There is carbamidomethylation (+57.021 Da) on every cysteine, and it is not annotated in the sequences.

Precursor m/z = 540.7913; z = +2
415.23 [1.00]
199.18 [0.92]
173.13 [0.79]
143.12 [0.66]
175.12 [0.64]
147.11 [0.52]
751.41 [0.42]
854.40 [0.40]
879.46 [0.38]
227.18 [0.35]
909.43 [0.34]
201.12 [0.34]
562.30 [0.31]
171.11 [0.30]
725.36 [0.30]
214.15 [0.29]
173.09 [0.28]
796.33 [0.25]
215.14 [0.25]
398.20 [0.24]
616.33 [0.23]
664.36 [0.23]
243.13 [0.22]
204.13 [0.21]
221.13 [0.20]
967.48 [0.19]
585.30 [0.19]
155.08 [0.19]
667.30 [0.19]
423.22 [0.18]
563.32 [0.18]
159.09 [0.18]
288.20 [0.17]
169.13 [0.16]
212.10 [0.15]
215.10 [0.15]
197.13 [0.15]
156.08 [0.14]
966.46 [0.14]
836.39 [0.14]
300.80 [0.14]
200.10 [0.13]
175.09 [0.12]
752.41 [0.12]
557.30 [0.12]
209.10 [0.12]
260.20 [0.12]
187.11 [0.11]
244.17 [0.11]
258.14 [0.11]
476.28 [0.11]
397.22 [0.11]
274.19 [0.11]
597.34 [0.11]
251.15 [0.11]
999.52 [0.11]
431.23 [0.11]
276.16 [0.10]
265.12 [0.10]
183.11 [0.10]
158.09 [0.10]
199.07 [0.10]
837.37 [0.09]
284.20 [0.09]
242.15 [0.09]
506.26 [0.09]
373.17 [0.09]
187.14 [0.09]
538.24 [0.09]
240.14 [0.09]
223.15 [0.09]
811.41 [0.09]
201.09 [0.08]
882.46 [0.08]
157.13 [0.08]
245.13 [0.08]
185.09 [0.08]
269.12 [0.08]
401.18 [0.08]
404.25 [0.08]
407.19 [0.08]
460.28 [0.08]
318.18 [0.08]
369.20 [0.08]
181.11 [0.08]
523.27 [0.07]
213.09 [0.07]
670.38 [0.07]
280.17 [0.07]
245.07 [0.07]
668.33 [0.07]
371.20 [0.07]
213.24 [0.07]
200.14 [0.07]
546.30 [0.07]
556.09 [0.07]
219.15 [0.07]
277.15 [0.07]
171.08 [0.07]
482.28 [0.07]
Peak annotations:
- y1 +K, 147.11
- y2 +G, 204.13
- y3 +N, 318.18
- y4 +P, 415.23
- y5 +F, 562.30
- y6 +Y, 725.36
- y7 +E, 854.40
- b2 +IL, 227.18
- y2-NH3, 187.11
- y4-H2O, 397.22
- y4-NH3, 398.20
- y7-H2O, 836.39
- y7-NH3, 837.37
- a2, 199.18
- internal-PNG, 269.12
Call: ILEYFPNGK
Match confidence: very strong
PTMs: none; Molecular formula: C52H77N11O14; Precursor mass error: +2.7 ppm; Share of listed intensity explained: 27%; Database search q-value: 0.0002; Protein: CD48 antigen (Cd48, P10252); Location: 64-72; Protein's organism: Rattus norvegicus; Precursor neutral mass: 1079.568 Da; Order taken from the database: none

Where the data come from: The sample analysed here came from Rattus norvegicus. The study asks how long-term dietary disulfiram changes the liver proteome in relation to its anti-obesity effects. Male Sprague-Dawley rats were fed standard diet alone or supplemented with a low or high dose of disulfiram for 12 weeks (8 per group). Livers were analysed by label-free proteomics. Experimental condition: strain: Sprague-Dawley; material: liver; treatment: disulfiram; dose: 100 mg/kg body weight; medium: standard diet; time: 12 weeks. Digestion: trypsin. For these measurements the instrument was Q Exactive and fragmentation was done by HCD.